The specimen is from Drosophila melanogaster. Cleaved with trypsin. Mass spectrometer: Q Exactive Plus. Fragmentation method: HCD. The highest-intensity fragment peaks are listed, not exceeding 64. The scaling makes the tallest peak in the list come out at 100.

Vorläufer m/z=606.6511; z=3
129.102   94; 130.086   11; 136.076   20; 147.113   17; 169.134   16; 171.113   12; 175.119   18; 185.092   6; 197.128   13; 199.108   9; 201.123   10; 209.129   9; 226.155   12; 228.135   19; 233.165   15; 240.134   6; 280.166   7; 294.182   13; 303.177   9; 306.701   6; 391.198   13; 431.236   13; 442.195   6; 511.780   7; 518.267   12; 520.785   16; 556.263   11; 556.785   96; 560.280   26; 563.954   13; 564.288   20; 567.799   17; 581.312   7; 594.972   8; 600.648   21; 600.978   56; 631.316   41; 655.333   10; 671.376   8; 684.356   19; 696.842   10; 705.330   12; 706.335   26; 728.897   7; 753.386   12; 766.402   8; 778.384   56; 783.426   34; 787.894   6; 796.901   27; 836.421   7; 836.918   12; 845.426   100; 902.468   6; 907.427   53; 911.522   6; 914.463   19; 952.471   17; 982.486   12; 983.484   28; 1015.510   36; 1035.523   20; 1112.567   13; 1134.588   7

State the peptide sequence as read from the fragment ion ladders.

The neutral mass calculated from the precursor m/z 606.6511 and charge 3+ is 1816.931 Da.

We read the y series from the C-terminus, starting from water plus a proton (19.018):
y1 175.119: +156.101 = R
y2 303.177: +128.058 = Q
y3 431.236: +128.059 = Q
y4 560.280: +129.044 = E
y5 631.316: +71.036 = A
y6 778.384: +147.068 = F
y7 907.427: +129.043 = E
y8 1035.523: +128.096 = K
y9 1134.588: +99.065 = V
From: last y ion; to: whole peptide (MH+); difference: 683.35 = an unresolved gap

b-ion ladder, read starting at the N-terminus, from a single proton (1.007):
b2 226.155: +225.148 = a gap consistent with K + P
b? 684.356: +458.201 = an unresolved gap
b? 783.426: +99.070 = V
b? 911.522: +128.096 = K

That gives (225.148 Da)(458.201 Da)VKEFAEQQR; these steps do not settle the rest.

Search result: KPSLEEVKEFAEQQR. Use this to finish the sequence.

225.148: KP, 225.148 by calculation
458.201: SLEE, 458.201 by calculation
Its calculated mass is 1816.932 Da, and the precursor gives 1816.931.

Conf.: 99%
Identified fragments: 845.426 -> y14^2+ | 778.384 -> y6 | 600.978 -> p-NH3^3+ | 907.427 -> y7 | 631.316 -> y5 | 783.426 -> b7 | 796.901 -> y13^2+ | 560.280 -> y4 | 600.648 -> p-H2O^3+ | 1035.523 -> y8 | 564.288 -> y14^3+ iso1 | 684.356 -> b6 | 175.119 -> y1 | 567.799 -> y9^2+ | 520.785 -> b9^2+ | 563.954 -> y14^3+ | 431.236 -> y3 | 226.155 -> b2 | 753.386 -> y12^2+ | 836.918 -> y14-NH3^2+ | 518.267 -> y8^2+ | 556.263 -> int PSLEE | 201.123 -> int SL | 696.842 -> y11^2+ | 655.333 -> int PSLEEV | 303.177 -> y2 | 209.129 -> b2-NH3 | 766.402 -> b7-NH3 | 1134.588 -> y9 | 836.421 -> y14-H2O^2+ | 511.780 -> b9-H2O^2+ | 911.522 -> b8 | 185.092 -> int PS | 787.894 -> y13-H2O^2+